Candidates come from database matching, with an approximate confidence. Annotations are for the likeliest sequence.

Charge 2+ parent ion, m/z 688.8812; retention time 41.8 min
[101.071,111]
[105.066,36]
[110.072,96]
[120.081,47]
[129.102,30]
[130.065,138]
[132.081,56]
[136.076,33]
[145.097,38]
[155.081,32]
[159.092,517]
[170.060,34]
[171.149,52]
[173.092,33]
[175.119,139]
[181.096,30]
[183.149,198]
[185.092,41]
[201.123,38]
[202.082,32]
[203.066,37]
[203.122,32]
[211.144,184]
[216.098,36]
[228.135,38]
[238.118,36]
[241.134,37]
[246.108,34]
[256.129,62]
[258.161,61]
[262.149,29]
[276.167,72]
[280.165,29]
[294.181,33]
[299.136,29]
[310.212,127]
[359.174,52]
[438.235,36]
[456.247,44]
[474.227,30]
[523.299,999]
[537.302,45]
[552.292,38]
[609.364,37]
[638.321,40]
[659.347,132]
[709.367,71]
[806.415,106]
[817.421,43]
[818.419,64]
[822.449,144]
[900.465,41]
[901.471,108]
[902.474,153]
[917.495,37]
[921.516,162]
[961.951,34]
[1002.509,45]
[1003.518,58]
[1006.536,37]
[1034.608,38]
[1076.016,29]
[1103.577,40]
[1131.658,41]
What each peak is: 175.12 y_1+ | 523.30 y_5+ | 638.32 y_6+ | 709.37 y_7+ | 822.45 y_8+ | 921.52 y_9+ | 1034.61 y_10+ | 1131.66 y_11+ | 246.11 b_3+ | 456.25 b_5+ | 438.24 b_5-H2O+ | 537.30 b_6-H2O+ | 238.12 int GTP-H2O | 256.13 int GTP | 310.21 int PIV | 609.36 int PIVLAD
Shortlist:
1. SGTPIVLADPPGPR, 0.99
Molecular formula: C61H101N17O19
Precursor mass error: +1.4 ppm
Bonds covered: 8 of 13
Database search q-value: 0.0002
Species: Frankia alni
Residues whose order the peaks leave open: S1-T3, P10-P13

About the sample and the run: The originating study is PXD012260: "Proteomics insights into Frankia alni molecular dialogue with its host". Taxon: Frankia alni ACN14a. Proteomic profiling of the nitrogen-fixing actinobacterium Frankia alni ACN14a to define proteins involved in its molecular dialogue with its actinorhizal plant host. The sample was digested using trypsin. Instrument | Q Exactive.